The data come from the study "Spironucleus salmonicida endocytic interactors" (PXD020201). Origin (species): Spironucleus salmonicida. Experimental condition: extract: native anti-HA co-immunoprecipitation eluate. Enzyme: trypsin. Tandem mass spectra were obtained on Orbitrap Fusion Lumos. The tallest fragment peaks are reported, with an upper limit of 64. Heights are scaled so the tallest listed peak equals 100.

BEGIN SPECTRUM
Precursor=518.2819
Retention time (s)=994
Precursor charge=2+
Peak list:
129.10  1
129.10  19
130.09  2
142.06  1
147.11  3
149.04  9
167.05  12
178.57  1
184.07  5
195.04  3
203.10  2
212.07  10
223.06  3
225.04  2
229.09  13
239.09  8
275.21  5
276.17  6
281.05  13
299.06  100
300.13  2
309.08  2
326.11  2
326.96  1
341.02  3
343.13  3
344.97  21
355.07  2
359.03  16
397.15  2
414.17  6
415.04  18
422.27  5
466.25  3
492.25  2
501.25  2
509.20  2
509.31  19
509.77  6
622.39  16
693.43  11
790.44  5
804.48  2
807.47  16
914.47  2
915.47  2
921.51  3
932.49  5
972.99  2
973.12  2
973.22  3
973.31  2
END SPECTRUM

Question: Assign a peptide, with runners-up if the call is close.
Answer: NNNAISFKK (near certain)

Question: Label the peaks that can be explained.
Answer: 129.10 (y1-H2O), 509.31 (y4), 807.47 (y7), 622.39 (y5), 229.09 (b2), 693.43 (y6), 212.07 (b2-NH3), 509.77 (p-NH3++), 414.17 (b4), 275.21 (y2), 790.44 (y7-NH3), 422.27 (y3), 147.11 (y1), 921.51 (y8), 343.13 (b3), 326.11 (b3-NH3), 130.09 (y1-NH3), 397.15 (b4-NH3), 300.13 (int(NNA))

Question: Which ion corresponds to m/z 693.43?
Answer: The peak at m/z 693.43 is assigned to y6, which represents the last 6 residues (AISFKK), charge 1+.

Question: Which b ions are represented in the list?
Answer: b2, b3 and b4.

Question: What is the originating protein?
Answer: Outer-arm dynein gamma (SS50377_25678, A0A9P8RWI0), residues 891 to 899 (not unique: other genes encoding it, 1).